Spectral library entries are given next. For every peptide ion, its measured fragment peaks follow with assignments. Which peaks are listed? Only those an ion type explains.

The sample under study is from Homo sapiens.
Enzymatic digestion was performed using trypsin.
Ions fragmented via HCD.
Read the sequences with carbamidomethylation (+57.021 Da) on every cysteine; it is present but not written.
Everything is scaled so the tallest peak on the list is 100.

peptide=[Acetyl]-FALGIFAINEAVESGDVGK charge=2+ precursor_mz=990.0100
162.09 22 a1+
171.11 5 internal LG
186.12 6 y2-H2O+
204.13 24 y2+
233.13 31 a2+
243.11 35 b2-H2O+
261.12 61 b2+
303.20 10 y3+
356.20 5 b3-H2O+
374.21 43 b3+
413.22 11 b4-H2O+
431.23 100 b4+
516.32 8 a5+
526.31 6 b5-H2O+
544.31 39 b5+
562.29 31 y6+
691.32 10 y7+
790.40 10 y8+
861.43 20 y9+
1104.53 46 y11+
1171.63 56 b11-H2O+
1217.59 25 y12+
1270.70 30 b12-H2O+
1288.62 40 y13+
1435.71 50 y14+
1605.79 18 y16+
Assignment confidence: 0.99

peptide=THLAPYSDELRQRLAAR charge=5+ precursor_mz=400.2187
101.07 10 Q immonium
110.07 24 H immonium
136.08 100 Y immonium
175.12 33 y1+
239.11 37 b2+
328.54 18 y8+++
352.20 53 b3+
371.56 35 y9+++
409.90 11 y10+++
410.24 12 y10+++ isotope
423.24 51 b4+
438.91 92 y11+++
483.80 9 y8-NH3++
493.27 52 y12+++
520.29 15 b5+
525.62 13 y13+++
525.95 17 y13+++ isotope
548.33 11 y9-NH3++
605.84 11 y10-NH3++
649.36 15 y11-NH3++
Assignment confidence: 0.99

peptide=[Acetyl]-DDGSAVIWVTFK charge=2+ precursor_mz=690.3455
159.09 33 W immonium
171.11 18 internal AV
173.13 19 internal VT-CO
185.16 16 internal VI-CO
201.12 22 internal VT
213.16 6 internal VI
221.13 19 internal TF-CO
240.13 17 internal SAV-H2O
245.08 27 a2+
249.12 13 internal TF
255.06 47 b2-H2O+
258.14 12 internal SAV
273.07 58 b2+
284.20 7 internal AVI
294.18 27 y2+
300.17 18 internal IW
312.08 14 b3-H2O+
330.09 50 b3+
387.20 13 internal WVT
389.13 16 a4+
395.23 71 y3+
399.11 100 b4-H2O+
399.24 20 internal VIW
417.13 29 b4+
470.15 70 b5-H2O+
488.16 27 b5+
494.30 49 y4+
587.23 22 b6+
680.38 74 y5+
793.46 90 y6+
892.53 58 y7+
963.57 45 y8+
1050.59 11 y9+
1107.61 16 y10+
1108.62 19 y10+ isotope
Assignment confidence: 0.99